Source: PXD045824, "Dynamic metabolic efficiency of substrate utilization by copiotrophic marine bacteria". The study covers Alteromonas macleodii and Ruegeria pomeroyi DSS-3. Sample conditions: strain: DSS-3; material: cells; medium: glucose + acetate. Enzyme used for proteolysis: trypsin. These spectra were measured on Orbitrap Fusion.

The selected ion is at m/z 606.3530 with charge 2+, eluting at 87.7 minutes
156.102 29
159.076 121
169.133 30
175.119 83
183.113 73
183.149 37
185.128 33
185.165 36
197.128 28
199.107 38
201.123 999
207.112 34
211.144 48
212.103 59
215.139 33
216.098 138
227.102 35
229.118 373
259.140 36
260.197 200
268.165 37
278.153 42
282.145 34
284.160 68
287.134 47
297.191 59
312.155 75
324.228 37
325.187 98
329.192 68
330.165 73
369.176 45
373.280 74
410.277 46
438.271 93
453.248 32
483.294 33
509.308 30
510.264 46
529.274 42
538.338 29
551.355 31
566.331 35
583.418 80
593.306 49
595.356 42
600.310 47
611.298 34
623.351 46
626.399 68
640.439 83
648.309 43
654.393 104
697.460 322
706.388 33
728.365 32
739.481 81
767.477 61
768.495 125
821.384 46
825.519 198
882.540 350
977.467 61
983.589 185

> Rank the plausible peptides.
DLTGGAGGPLILK - high

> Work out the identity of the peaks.
y2: 260.20
y3: 373.28
y5: 583.42
y6: 640.44
y7: 697.46
y8: 768.50
y9: 825.52
y10: 882.54
y11: 983.59
b2: 229.12
b3: 330.17
y11-H2O^2: 483.29
b3-H2O: 312.16
b4-H2O: 369.18
a2: 201.12
internal TG: 159.08
internal PL-CO: 183.15
internal LT-H2O: 197.13
internal PL: 211.14
internal GGP: 212.10
internal LT: 215.14
internal TGG: 216.10
internal GPL: 268.17
internal TGGA: 287.13
internal PLI: 324.23
internal GGPL: 325.19

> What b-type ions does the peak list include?
b2 and b3.

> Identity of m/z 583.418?
m/z 583.418 corresponds to y5, i.e. the last 5 residues (PLILK), charge 1+.

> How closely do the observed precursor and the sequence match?
From the calculated m/z, 606.3533, an error of -0.6 ppm follows.

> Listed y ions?
y2, y3, y5, y6, y7, y8, y9, y10 and y11.